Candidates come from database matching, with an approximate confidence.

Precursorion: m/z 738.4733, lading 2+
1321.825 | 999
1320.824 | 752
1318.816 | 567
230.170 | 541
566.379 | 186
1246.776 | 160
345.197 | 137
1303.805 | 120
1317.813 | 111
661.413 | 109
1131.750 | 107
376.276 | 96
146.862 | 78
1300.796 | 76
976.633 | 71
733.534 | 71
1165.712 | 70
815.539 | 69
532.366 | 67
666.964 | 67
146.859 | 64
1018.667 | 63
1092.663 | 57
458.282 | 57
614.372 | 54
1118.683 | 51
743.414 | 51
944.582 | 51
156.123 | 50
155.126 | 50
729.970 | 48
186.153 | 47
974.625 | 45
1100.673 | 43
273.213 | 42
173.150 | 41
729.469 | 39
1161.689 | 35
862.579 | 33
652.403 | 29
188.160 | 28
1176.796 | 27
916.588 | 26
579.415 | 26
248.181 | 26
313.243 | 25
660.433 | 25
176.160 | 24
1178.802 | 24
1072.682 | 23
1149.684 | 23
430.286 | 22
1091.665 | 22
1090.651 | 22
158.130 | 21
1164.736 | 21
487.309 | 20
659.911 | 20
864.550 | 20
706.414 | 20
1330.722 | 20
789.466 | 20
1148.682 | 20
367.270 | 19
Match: [TMT6plex]-DIK[TMT6plex]EGVK[TMT6plex]
P(correct): 0.99
Mods: a TMT 6/10/11-plex tag on the N-terminus, a TMT 6/10/11-plex tag on K3 and a TMT 6/10/11-plex tag on K7; Molecular formula: C58[13C]12H121N12[15N]3O18; Theoretical neutral mass: 1474.9328 Da; Explained intensity: 28%; Cleavages seen: 5 of 6; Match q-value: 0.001
Fragment assignments:
376.276  y1
532.366  y3
661.413  y4
1018.667  y5
1131.750  y6
566.379  y6++
345.197  b1
458.282  b2
815.539  b3
944.582  b4
1100.673  b6
430.286  a2
916.588  a4
1072.682  a6
729.469  p-H2O++
230.170  cleaved tag
729.970  p-H2O++ 13C

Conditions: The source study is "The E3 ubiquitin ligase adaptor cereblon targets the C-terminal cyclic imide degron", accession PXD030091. Species in the dataset: Homo sapiens and Bos taurus. Sample conditions: strain: HEK293T; material: cells. Peptides were produced with trypsin as the protease. Peptides were fragmented with HCD and the spectra were recorded on Orbitrap Fusion Lumos.